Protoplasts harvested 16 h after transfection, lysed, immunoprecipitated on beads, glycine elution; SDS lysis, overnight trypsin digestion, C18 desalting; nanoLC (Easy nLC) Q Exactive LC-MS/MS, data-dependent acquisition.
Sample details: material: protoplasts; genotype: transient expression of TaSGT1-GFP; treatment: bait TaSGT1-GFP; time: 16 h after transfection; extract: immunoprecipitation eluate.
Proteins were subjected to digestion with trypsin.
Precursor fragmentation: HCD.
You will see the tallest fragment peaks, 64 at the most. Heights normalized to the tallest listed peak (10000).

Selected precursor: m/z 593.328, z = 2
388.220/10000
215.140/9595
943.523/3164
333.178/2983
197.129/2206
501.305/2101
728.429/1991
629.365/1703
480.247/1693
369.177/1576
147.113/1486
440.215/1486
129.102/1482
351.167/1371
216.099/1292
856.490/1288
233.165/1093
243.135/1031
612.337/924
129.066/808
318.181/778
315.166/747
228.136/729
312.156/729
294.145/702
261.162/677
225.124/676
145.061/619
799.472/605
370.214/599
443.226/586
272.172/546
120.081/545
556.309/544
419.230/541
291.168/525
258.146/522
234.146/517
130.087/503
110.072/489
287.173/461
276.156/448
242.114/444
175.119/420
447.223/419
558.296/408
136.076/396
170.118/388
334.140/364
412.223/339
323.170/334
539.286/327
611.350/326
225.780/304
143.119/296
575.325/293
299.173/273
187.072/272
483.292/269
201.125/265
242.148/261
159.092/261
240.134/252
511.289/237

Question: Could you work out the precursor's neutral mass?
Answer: With 1.00728 as the proton mass, (m/z − 1.00728) × 2 = 1184.641 Da.

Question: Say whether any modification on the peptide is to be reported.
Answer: The answer is no.

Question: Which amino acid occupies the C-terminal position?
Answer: Lysine, i.e. K.

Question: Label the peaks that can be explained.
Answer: 147.113: y1 +K | 234.146: y2 +S | 291.168: y3 +G | 388.220: y4 +P | 501.305: y5 +L | 629.365: y6 +Q | 728.429: y7 +V | 799.472: y8 +A | 856.490: y9 +G | 943.523: y10 +S | 243.135: b2 +EI | 129.102: y1-H2O | 130.087: y1-NH3 | 370.214: y4-H2O | 483.292: y5-H2O | 611.350: y6-H2O | 612.337: y6-NH3 | 225.124: b2-H2O | 312.156: b3-H2O | 369.177: b4-H2O | 440.215: b5-H2O | 539.286: b6-H2O | 215.140: a2 | 129.066: int GA | 145.061: int SG | 201.125: int IS | 216.099: int SGA | 228.136: int VQ | 240.134: int ISG-H2O | 242.114: int PGS | 258.146: int ISG | 299.173: int AVQ | 315.166: int SGAV

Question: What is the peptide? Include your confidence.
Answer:
1. EISGAVQLPGSK (confidence 0.99)

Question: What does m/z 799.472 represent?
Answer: m/z 799.472 represents y8, namely the last 8 residues (AVQLPGSK), charge 1+.

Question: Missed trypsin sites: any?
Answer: None present.

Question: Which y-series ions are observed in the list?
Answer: y1, y2, y3, y4, y5, y6, y7, y8, y9 and y10.

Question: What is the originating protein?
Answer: 3-phosphoshikimate 1-carboxyvinyltransferase (LOC123088173, A0A3B6U4K5), residues 83 to 94; it is shared, with other genes numbering 7.